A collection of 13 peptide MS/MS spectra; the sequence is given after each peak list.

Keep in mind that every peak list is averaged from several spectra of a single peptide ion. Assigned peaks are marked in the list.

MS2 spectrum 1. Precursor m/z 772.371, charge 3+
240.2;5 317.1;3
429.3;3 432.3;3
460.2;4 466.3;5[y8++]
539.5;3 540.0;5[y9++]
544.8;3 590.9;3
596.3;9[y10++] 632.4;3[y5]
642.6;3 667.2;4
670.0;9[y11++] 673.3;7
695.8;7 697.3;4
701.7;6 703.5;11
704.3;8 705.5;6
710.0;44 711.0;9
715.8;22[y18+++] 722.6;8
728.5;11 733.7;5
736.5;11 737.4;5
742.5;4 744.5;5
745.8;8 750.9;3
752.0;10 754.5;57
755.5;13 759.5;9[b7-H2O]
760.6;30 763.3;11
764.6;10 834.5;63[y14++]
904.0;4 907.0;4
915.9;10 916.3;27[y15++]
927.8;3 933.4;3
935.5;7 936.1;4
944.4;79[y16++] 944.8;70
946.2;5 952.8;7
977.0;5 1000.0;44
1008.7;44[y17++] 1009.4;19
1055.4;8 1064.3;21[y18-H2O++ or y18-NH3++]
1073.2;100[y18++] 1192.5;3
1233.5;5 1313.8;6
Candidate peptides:
1) GIEQGYEEAFLFGLEHAYNK | 0.99
Mods: none; Calculated monoisotopic mass: 2314.0906 Da

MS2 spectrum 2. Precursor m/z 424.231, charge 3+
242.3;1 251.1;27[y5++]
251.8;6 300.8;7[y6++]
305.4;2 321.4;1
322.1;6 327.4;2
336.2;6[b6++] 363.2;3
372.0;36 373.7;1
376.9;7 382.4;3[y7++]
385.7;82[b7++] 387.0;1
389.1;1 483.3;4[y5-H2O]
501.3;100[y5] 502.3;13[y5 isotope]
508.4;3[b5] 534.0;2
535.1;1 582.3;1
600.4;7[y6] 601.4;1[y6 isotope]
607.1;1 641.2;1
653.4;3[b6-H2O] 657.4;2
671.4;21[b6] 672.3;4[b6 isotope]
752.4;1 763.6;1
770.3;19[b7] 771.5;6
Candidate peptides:
1) EHAGIYVPSIGK | 0.90
Mods: none; Calculated monoisotopic mass: 1269.6717 Da

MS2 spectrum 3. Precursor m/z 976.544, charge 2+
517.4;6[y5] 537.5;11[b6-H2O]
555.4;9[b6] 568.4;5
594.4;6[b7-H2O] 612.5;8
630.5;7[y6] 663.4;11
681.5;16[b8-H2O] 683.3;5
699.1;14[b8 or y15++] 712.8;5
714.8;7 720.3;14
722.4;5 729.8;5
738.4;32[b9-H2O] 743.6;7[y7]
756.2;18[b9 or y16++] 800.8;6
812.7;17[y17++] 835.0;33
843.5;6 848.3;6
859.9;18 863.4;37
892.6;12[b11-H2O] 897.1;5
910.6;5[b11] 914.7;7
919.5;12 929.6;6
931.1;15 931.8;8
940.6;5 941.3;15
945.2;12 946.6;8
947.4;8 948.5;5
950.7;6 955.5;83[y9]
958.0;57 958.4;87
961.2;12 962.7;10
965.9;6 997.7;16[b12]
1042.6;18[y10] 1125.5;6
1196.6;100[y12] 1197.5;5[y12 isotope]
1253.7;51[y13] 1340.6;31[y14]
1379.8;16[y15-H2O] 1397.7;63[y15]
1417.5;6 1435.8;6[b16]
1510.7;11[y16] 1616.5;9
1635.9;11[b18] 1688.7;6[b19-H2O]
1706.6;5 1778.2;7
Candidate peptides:
1) GSIALIGSGPGSPDLLTVAAR | 0.99
Mods: none; Calculated monoisotopic mass: 1951.0738 Da

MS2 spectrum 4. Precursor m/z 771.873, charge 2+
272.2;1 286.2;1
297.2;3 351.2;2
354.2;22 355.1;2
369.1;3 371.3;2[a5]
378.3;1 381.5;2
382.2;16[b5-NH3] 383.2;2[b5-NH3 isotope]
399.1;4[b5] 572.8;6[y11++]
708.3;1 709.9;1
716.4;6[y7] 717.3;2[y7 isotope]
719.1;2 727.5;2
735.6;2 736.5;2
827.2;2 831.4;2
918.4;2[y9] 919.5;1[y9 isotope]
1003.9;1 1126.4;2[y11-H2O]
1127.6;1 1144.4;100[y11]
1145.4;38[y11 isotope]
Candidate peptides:
1) GGNGIPESDPLQGSSK | 0.90
Mods: none; Calculated monoisotopic mass: 1541.7322 Da

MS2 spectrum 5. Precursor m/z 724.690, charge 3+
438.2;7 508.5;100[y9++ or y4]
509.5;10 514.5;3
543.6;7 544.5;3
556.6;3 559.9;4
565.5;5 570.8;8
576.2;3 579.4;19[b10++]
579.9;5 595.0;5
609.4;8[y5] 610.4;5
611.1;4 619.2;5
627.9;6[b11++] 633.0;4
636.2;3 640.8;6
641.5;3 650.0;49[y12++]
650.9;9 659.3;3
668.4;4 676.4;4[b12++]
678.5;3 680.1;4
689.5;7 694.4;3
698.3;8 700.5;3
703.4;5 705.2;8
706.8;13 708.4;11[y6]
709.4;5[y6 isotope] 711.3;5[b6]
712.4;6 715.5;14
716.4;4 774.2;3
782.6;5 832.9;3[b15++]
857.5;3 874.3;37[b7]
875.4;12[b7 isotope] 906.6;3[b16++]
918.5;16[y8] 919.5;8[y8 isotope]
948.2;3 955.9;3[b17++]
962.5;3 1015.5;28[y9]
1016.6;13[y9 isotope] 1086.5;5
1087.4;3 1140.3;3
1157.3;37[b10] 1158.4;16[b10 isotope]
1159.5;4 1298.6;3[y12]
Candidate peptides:
1) IHC(cam)DANYPDAPPIVTFVSR | 0.99
Mods: carbamidomethylation on C3; Calculated monoisotopic mass: 2171.0470 Da

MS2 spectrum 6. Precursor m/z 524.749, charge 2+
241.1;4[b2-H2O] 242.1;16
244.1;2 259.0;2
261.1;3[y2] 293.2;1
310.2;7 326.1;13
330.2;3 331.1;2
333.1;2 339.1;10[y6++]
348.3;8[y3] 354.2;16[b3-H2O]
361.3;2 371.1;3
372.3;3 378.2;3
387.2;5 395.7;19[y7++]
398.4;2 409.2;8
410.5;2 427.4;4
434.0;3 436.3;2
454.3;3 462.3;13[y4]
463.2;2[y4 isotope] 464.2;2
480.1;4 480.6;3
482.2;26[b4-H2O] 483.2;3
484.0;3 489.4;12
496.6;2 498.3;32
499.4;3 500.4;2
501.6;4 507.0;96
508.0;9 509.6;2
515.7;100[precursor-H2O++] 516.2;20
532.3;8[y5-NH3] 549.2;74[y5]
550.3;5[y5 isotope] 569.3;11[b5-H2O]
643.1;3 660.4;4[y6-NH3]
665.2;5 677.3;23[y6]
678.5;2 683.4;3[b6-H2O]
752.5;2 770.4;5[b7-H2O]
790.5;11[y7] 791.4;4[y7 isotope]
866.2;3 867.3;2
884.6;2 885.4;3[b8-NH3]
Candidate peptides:
1) EELQSNSNK | 0.99
Mods: none; Calculated monoisotopic mass: 1047.4833 Da

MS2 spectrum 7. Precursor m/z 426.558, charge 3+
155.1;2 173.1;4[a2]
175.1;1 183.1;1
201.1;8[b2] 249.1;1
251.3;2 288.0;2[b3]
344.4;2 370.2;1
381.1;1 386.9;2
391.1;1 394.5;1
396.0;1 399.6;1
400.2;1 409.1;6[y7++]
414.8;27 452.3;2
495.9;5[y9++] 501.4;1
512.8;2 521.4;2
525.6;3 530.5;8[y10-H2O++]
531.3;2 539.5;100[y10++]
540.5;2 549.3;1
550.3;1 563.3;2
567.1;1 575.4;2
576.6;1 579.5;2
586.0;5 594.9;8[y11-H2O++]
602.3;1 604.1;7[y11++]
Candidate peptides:
1) AESSSEADLIKK | 0.99
Mods: none; Calculated monoisotopic mass: 1276.6511 Da

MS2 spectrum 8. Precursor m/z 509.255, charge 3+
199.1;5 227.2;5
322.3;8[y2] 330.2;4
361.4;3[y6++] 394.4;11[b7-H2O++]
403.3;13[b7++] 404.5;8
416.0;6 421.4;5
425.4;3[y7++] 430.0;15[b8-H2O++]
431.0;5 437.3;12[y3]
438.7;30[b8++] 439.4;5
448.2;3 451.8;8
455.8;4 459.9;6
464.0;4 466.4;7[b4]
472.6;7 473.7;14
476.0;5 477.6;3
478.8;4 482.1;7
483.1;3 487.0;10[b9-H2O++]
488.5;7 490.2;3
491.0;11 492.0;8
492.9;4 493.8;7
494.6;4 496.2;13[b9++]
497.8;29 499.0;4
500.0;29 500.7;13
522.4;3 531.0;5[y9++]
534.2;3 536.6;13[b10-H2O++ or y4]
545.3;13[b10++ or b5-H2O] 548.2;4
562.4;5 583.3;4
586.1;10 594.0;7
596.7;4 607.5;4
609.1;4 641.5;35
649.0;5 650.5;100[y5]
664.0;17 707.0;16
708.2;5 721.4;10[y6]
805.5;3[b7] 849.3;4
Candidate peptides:
1) HLNTPNQANVDFR | 0.99
Mods: none; Calculated monoisotopic mass: 1524.7433 Da

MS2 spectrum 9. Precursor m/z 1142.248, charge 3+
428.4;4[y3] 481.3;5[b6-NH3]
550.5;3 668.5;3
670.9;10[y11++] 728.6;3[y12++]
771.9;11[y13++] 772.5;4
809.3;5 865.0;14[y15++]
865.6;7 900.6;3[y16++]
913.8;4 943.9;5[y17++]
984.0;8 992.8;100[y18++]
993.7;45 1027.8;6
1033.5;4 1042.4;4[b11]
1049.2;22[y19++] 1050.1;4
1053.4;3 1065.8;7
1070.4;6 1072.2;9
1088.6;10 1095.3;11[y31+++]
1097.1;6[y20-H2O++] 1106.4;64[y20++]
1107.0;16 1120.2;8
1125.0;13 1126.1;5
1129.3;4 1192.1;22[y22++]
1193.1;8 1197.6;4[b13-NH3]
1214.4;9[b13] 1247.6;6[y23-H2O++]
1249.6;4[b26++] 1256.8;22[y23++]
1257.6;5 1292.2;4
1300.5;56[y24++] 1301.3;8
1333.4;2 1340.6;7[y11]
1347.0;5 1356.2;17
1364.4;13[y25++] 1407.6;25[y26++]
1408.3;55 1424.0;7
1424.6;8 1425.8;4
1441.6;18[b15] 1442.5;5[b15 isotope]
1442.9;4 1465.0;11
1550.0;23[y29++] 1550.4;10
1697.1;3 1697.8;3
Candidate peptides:
1) AAALGNLSQSETANLPSASVSDAQTLLEQERPR | 0.99
Mods: none; Calculated monoisotopic mass: 3423.7230 Da

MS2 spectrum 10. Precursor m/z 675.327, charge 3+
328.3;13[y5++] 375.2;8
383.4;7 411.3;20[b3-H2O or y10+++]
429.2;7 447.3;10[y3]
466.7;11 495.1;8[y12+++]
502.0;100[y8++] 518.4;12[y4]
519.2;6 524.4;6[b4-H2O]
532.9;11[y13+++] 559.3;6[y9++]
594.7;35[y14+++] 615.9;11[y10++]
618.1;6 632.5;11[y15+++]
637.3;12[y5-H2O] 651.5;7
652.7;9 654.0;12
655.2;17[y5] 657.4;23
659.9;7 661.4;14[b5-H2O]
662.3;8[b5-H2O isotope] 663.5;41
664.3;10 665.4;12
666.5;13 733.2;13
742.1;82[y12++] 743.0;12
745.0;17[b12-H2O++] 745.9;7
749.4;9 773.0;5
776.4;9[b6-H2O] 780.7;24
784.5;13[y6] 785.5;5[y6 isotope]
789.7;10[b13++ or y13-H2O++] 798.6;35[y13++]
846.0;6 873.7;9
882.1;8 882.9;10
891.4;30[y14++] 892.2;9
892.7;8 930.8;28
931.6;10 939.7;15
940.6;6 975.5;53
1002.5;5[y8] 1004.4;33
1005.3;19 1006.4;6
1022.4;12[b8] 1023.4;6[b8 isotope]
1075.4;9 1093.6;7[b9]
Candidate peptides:
1) ELWLHDLDAFEHAWNK | 0.99
Mods: none; Calculated monoisotopic mass: 2022.9588 Da

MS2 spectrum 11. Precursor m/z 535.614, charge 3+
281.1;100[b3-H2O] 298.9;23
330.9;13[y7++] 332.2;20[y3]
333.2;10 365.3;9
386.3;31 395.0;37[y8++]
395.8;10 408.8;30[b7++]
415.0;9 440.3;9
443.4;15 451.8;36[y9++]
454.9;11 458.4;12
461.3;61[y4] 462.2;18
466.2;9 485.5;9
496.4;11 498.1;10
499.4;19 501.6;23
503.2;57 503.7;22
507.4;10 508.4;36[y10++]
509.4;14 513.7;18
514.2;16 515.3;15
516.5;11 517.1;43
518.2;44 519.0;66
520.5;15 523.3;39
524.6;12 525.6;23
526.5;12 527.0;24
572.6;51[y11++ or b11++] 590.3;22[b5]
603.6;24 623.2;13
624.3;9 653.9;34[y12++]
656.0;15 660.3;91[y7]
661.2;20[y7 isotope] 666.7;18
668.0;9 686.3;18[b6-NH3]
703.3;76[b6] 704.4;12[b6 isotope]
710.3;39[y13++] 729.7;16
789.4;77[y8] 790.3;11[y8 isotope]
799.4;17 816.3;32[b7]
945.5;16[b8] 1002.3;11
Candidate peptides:
1) ANIYQIIEGAAENAK | 0.99
Mods: none; Calculated monoisotopic mass: 1603.8206 Da

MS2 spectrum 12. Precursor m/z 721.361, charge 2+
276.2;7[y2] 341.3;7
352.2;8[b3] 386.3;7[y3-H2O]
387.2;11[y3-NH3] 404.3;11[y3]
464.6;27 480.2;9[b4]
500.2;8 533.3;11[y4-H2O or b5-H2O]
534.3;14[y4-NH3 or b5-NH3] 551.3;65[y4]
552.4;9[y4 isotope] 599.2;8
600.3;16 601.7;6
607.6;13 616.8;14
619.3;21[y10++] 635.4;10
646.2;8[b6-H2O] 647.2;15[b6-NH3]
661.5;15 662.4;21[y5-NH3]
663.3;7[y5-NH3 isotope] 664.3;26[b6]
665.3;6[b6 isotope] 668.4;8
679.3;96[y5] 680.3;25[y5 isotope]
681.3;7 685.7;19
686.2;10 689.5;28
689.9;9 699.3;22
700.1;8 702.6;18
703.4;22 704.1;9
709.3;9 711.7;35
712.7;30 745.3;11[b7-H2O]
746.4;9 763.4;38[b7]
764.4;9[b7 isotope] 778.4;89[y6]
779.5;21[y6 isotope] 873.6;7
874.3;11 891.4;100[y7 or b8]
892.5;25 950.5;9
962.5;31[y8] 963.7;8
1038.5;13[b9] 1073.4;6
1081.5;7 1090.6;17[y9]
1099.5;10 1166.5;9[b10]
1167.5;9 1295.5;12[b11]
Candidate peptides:
1) FGM(ox)QALVQFQEK | 0.99
Mods: oxidation on M3; Calculated monoisotopic mass: 1440.7071 Da

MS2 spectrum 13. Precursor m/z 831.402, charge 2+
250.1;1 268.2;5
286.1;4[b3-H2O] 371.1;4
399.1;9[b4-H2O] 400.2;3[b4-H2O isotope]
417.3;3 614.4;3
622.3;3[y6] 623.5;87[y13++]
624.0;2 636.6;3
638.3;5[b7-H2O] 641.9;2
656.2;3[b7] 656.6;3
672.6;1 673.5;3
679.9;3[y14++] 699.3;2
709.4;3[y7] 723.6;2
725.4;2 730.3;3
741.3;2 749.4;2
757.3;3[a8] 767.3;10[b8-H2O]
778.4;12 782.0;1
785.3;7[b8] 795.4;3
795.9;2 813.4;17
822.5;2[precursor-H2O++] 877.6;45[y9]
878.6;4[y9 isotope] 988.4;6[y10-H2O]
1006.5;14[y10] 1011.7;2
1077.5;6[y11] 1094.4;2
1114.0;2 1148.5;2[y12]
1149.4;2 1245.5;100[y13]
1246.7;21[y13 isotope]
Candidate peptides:
1) DTSIPAAEPASSTTSAR | 0.99
Mods: none; Calculated monoisotopic mass: 1660.7904 Da

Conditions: Source organism: Schizosaccharomyces pombe. These are CID spectra. Fragments were measured at unit resolution, so match them within 0.5 m/z.